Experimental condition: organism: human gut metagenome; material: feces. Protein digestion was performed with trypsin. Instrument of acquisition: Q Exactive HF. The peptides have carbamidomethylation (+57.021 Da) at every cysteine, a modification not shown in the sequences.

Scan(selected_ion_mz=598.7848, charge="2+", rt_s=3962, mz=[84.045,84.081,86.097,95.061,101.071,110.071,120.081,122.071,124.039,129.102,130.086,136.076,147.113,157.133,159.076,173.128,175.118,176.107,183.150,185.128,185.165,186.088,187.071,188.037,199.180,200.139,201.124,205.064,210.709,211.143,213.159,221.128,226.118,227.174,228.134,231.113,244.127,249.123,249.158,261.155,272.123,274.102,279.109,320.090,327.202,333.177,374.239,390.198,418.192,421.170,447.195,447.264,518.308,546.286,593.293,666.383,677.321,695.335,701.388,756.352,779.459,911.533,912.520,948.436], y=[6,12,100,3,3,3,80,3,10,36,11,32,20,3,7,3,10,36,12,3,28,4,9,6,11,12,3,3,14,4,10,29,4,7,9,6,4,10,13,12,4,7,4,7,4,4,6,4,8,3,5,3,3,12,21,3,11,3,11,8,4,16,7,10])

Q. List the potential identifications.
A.
  FTGDVMGDLNK (confidence 99%)

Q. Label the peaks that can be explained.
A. imm(L/I) = 86.097, imm(F) = 120.081, y1-H2O = 129.102, a2 = 221.128, y1 = 147.113, internal LN-CO = 200.139, y2 = 261.155, imm(K-NH3) = 84.081, y5 = 546.286, y6 = 677.321, y1-NH3 = 130.086, y9 = 948.436, b2 = 249.123, internal LN = 228.134, internal TGD = 274.102, internal TG = 159.076, y3 = 374.239, b2-H2O = 231.113, internal GDV = 272.123, y2-NH3 = 244.127, b4 = 421.170

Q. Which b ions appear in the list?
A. b2 and b4.

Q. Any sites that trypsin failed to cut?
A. No missed sites.

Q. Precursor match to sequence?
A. theoretical_mz=598.7844; error=+0.6 ppm.